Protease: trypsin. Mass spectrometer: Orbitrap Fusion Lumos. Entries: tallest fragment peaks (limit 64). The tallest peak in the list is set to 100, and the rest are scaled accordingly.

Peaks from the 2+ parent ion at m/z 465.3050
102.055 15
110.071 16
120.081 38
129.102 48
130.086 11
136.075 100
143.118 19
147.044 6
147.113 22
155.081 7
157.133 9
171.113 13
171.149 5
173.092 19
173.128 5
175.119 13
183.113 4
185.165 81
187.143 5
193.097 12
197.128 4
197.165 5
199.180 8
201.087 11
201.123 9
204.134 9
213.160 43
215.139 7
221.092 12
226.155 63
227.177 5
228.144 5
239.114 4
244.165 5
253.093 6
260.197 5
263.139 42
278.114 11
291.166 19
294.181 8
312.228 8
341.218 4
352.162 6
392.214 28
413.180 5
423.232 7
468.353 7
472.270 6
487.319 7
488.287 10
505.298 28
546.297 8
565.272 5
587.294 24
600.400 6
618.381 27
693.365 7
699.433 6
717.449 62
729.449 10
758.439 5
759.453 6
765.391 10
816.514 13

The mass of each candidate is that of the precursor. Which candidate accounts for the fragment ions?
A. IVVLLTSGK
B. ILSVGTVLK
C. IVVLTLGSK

A; IVVLLTSGK. Matched fragment ions of the b and y series: 10 for A, 4 for B and 8 for C.

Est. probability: 99%
Fragment annotation:
| m/z | ion |
|---|---|
| 147.113 | y1 |
| 204.134 | y2 |
| 291.166 | y3 |
| 392.214 | y4 |
| 505.298 | y5 |
| 618.381 | y6 |
| 717.449 | y7 |
| 816.514 | y8 |
| 213.160 | b2 |
| 312.228 | b3 |
| 129.102 | y1-H2O |
| 130.086 | y1-NH3 |
| 699.433 | y7-H2O |
| 185.165 | a2 |